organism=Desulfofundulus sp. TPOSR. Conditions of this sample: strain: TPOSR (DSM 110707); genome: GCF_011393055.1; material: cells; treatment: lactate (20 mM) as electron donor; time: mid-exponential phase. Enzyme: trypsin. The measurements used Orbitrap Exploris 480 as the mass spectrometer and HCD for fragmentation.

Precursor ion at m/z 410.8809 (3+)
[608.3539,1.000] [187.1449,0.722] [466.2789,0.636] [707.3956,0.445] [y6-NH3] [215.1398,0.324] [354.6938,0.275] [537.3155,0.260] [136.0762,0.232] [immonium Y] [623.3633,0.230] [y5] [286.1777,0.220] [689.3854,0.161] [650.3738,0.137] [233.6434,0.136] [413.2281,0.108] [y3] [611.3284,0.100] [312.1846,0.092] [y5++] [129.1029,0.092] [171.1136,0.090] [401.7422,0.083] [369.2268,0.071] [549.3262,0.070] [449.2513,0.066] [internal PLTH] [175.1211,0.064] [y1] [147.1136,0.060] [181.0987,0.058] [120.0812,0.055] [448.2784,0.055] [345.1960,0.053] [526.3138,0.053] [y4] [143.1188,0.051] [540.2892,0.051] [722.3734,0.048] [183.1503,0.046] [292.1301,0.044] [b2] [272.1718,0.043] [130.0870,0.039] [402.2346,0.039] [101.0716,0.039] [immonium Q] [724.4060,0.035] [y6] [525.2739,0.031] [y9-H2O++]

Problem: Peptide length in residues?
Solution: Residues: 10.

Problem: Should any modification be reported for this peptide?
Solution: Modifications to report: none.

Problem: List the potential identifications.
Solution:
1. YQNTTPLTHR, probability 99%

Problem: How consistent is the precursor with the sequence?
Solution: That is an error of +4.5 ppm, since the calculated m/z is 410.8790.

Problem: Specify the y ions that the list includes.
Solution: y1, y3, y4, y5 and y6.

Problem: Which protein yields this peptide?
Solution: Phosphoesterase RecJ domain-containing protein (SAMN02745219_00309, A0A1M6B4V9, Desulfofundulus thermosubterraneus), residues 167 to 176.